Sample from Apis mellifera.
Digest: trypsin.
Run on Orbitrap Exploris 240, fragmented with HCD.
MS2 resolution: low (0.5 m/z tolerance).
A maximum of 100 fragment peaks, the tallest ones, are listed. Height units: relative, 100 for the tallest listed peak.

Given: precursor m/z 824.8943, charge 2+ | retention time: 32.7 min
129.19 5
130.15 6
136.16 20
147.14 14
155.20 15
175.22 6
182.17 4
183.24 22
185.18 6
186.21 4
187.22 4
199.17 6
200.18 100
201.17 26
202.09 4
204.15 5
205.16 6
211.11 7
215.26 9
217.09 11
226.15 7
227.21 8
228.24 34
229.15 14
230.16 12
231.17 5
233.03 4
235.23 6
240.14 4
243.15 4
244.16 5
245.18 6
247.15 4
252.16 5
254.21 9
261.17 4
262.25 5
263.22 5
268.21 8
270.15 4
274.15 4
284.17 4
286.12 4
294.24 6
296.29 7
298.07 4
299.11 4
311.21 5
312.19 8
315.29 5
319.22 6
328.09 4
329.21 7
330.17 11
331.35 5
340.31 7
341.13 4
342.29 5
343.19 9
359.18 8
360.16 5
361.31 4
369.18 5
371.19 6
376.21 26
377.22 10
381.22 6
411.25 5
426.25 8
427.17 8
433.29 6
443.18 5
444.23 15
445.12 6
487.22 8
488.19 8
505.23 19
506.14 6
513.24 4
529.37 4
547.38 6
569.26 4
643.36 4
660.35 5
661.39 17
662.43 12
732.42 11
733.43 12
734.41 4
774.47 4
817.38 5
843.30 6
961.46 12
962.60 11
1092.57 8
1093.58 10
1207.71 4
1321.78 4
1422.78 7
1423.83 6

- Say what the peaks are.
  147.14  y1 +K
262.25  y2 +D
319.22  y3 +G
376.21  y4 +G
505.23  y5 +E
661.39  y7 +GV
732.42  y8 +A
961.46  y10 +TQ
1092.57  y11 +M
228.24  b2 +NI
329.21  b3 +T
444.23  b4 +D
129.19  y1-H2O
130.15  y1-NH3
244.16  y2-H2O
245.18  y2-NH3
359.18  y4-NH3
487.22  y5-H2O
643.36  y7-H2O
211.11  b2-NH3
311.21  b3-H2O
312.19  b3-NH3
426.25  b4-H2O
200.18  a2
529.37  a5
660.35  a6
445.12  b4 M+1
506.14  y5 M+1

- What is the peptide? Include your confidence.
  NITDLMTQAGVEGGDK
Confidence: near certain, 99%

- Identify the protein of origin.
  Heat shock factor-binding protein 1 (LOC725609, A0A7M6UCG3), residues 69 to 84.